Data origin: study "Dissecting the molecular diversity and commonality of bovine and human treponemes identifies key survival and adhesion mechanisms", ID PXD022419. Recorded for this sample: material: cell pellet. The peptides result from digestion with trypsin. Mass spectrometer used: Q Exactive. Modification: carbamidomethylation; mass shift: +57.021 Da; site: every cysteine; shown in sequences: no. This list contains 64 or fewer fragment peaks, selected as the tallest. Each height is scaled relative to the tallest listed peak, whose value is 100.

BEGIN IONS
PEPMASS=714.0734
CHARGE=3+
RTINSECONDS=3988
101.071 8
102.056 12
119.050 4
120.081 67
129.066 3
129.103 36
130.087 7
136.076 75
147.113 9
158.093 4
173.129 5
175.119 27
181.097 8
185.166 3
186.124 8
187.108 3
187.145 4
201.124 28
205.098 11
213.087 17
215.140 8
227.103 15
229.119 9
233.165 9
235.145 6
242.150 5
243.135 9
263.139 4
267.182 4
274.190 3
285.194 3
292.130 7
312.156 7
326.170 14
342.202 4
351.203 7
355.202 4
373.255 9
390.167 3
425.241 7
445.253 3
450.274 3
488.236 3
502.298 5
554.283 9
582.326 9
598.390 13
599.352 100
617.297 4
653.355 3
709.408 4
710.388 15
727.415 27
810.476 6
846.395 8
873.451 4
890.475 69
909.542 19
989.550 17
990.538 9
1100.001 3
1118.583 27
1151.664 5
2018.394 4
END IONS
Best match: GKVISLPDVLEVYQPEVVR - 99%
Molecular formula: C98H162N24O29; Monoisotopic mass: 2139.1940 Da; Precursor mass error: +2.1 ppm; Intensity explained: 73%; Backbone bonds with an ion: 14 of 18; From protein: Lysine--tRNA ligase (lysS, A0AAE6IV12); Order not fixed by the main ion series: G1-K2, I4-L6, P7-D8
Identified fragments:
101.07 → Imm-Q
102.06 → Imm-E
136.08 → Imm-Y
158.09 → y1-17
173.13 → internal IS-28
175.12 → y1
186.12 → b2
201.12 → internal IS
213.09 → internal PD
227.10 → internal PE
229.12 → internal EV
235.15 → internal VY-28
243.14 → y4-17(2+)
263.14 → internal VY
267.18 → b3-18
274.19 → y2
285.19 → b3
292.13 → internal YQ
312.16 → internal PDV
326.17 → internal LPD
342.20 → internal VLE
355.20 → y6-18(2+)
373.26 → y3
425.24 → internal LPDV
502.30 → y4
554.28 → internal PDVLE
582.33 → y5-17
598.39 → b6
599.35 → y5
653.36 → internal PDVLEV
709.41 → y6-18
710.39 → y6-17
727.42 → y6
810.48 → b8
873.45 → y7-17
890.48 → y7
909.54 → b9
989.55 → y8
1118.58 → y9
1151.66 → b11